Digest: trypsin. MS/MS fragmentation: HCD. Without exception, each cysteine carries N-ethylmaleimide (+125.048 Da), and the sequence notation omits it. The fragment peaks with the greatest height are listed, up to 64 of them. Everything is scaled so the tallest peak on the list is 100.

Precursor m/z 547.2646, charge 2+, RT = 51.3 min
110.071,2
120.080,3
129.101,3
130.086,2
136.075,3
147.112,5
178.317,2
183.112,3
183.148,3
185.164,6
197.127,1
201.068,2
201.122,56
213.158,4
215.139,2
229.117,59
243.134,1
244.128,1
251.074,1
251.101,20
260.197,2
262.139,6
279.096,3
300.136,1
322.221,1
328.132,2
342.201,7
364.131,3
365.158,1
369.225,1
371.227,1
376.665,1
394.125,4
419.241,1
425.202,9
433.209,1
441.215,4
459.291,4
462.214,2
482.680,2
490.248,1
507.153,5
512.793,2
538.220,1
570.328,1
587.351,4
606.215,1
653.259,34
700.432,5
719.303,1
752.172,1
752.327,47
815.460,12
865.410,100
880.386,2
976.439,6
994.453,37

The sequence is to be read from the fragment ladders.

The neutral mass of the precursor (m/z 547.2646, 2+) is 1092.515 Da.

y ladder (C-terminus first), start = water + proton (19.018):
y1 147.112: +128.094 = K
y2 262.139: +115.027 = D
y3 425.202: +163.063 = Y
y4 653.259: +228.057 = C(+125.05)
y5 752.327: +99.068 = V
y6 865.410: +113.083 = L/I
y7 994.453: +129.043 = E
What remains between the final y ion and the whole peptide (MH+)? 99.07 = V

b-ion series, N-terminus onward, starting at 1.007 (a proton):
b2 229.117: +228.110 = a gap that could be D + L/I, or E + V, or M + P
b3 342.201: +113.084 = L/I

Assigned peptide VEIVCYDK, theoretical mass 1092.516 Da. The steps do not tell L from I, so the letters chosen there are not shown by the ladders.

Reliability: almost certain, 99%
Ion assignments:
ion	m/z
y6	865.410
b2	229.117
a2	201.122
y5	752.327
y7	994.453
y4	653.259
int. YD-CO	251.101
y3	425.202
b3	342.201
int. IV-CO	185.164
y2	262.139
y7-H2O	976.439
int. CYD	507.153
y1	147.112
int. IVC	441.215
int. IV	213.158
y1-H2O	129.101
int. YD	279.096
immonium Y	136.075
int. VC	328.132
int. EI-CO	215.139
y1-NH3	130.086
y5++	376.665
int. VC-CO	300.136
y2-H2O	244.128
y6++	433.209
int. EI	243.134